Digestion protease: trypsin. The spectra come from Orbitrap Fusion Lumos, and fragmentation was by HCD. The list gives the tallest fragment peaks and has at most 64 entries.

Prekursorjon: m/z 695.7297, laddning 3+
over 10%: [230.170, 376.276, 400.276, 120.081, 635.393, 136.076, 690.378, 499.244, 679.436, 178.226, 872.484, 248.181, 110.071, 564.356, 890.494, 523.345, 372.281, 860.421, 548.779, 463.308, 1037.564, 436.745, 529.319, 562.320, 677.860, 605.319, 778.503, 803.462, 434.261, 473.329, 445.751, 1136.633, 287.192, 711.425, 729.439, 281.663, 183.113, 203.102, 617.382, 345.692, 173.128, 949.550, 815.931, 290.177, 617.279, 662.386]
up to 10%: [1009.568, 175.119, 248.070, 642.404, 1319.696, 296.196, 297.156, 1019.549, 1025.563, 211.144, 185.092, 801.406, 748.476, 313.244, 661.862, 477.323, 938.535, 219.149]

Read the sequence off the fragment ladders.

The precursor, m/z 695.7297 with charge state 3+, has neutral mass 2084.167 Da.

y series, reading in from the C-terminus, initial value water plus a proton (19.018):
y1 376.276: +357.258 = K(+229.16)
y2 463.308: +87.032 = S
y3 564.356: +101.048 = T
y4 635.393: +71.037 = A
y5 748.476: +113.083 = L/I
y7 949.550: +201.074 = a gap (could be N + S, in either order)
From the last y ion to the intact peptide (MH+): 1135.62 = a gap, not read here

b ladder, read from the N-terminal end, beginning with a proton (1.007):
b1 287.192: +286.185 = G with the terminal +229.16
b2 434.261: +147.069 = F
b3 562.320: +128.059 = Q
b4 690.378: +128.058 = Q
b5 803.462: +113.084 = L/I
b6 890.494: +87.032 = S
b7 1037.564: +147.070 = F
b8 1136.633: +99.069 = V

Combined: (tmt)-GFQQLSFV{201.074}LATSK(tmt). These steps give only the mass of each gap. I and L are not distinguished.

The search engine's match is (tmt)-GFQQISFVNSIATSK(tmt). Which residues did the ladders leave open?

201.074 Da is NS, whose residues add up to 201.075.
Whole peptide: calculated 2084.167 Da, measured 2084.167.

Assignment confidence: 99%
Peak assignments:
* 376.276 = y1
* 463.308 = y2
* 564.356 = y3
* 635.393 = y4
* 748.476 = y5
* 949.550 = y7
* 287.192 = b1
* 434.261 = b2
* 562.320 = b3
* 690.378 = b4
* 803.462 = b5
* 890.494 = b6
* 1037.564 = b7
* 1136.633 = b8
* 617.382 = y4-H2O
* 872.484 = b6-H2O
* 1019.549 = b7-H2O
* 1319.696 = b10-H2O
* 662.386 = a4
* 1009.568 = a7
* 120.081 = imm. F
* 230.170 = tag ion